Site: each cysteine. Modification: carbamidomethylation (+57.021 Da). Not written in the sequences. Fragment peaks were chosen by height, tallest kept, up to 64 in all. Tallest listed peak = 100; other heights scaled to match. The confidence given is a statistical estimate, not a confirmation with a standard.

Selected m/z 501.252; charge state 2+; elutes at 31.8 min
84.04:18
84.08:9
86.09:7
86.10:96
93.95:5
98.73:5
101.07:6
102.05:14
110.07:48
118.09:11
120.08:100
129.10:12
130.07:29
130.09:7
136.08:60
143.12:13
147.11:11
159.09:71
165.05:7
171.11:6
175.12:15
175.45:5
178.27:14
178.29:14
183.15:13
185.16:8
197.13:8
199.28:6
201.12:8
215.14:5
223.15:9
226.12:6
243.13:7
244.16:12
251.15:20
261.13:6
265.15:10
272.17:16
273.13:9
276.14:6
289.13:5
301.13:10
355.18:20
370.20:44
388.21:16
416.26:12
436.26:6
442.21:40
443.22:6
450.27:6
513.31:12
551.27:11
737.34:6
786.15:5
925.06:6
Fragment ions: 86.10 imm(L/I), 110.07 imm(H), 118.09 y1, 120.08 imm(F), 136.08 imm(Y), 159.09 imm(W), 223.15 a2, 251.15 b2, 265.15 y2, 273.13 int(HY-CO), 276.14 b4(2+), 301.13 int(HY), 370.20 b3-H2O, 388.21 b3, 551.27 b4
Peptide candidates:
1) HLHYWFV [highly likely]
Monoisotopic mass: 1000.4919 Da
Matched intensity: 55%
Neutral mass: 1000.489 Da
Termini: one end was not made by the enzyme
Order not shown by the fragments: H1-L2

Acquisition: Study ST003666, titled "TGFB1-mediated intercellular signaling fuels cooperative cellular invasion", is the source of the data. Sample origin: Homo sapiens. Recorded for this sample: material: conditioned medium; strain: leader subpopulation. Digestion was done with trypsin. Which instrument and fragmentation? Thermo Orbitrap Fusion Lumos Tribrid and HCD.